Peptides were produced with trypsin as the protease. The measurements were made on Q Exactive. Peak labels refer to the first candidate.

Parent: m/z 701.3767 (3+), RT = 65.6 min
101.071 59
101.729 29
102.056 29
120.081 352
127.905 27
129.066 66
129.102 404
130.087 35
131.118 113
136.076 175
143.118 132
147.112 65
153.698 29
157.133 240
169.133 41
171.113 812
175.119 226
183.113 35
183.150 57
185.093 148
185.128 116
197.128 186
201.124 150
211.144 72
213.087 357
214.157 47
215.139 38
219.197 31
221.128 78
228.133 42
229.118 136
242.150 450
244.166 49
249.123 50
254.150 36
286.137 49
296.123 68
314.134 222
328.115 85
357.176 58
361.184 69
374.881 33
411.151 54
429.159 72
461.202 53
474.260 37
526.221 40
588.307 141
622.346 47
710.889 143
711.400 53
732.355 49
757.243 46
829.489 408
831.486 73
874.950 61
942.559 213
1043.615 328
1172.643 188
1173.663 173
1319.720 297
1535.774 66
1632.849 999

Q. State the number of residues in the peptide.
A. 19 amino acid residues.

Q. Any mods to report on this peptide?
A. Negative.

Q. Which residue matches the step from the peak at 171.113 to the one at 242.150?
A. Peak-to-peak difference 71.037; matches alanine (A), residue mass 71.037.

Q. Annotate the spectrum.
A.
175.119  y1
361.184  y3
474.260  y4
588.307  y5
829.489  y7
942.559  y8
1043.615  y9
1172.643  y10
1319.720  y11
710.889  y12++
1535.774  y13
1632.849  y14
171.113  b2
242.150  b3
143.118  a2
214.157  a3
101.071  GA-CO internal
129.066  GA internal
157.133  AI-CO internal
185.093  DP-CO internal
185.128  AI internal
197.128  TL-H2O internal
201.124  ID-CO internal
213.087  DP internal
215.139  TL internal
221.128  TF-CO internal
228.133  LN internal
229.118  ID internal
249.123  TF internal
296.123  PDT-H2O internal
314.134  PDT internal
328.115  DPD internal
357.176  GAID internal
429.159  DPDT internal
461.202  PDTF internal
102.056  imm(E)
120.081  imm(F)

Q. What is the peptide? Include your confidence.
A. IGAIDPDTFETLKLNLGER
ID confidence: firm, 99%

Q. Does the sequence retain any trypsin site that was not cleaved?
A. Yes, 1: after K13.

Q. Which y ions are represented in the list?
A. y1, y3, y4, y5, y7, y8, y9, y10, y11, y12, y13 and y14.

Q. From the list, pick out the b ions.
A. b2 and b3.

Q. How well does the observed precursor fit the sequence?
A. Theory gives m/z 701.3758; the error is then +1.3 ppm.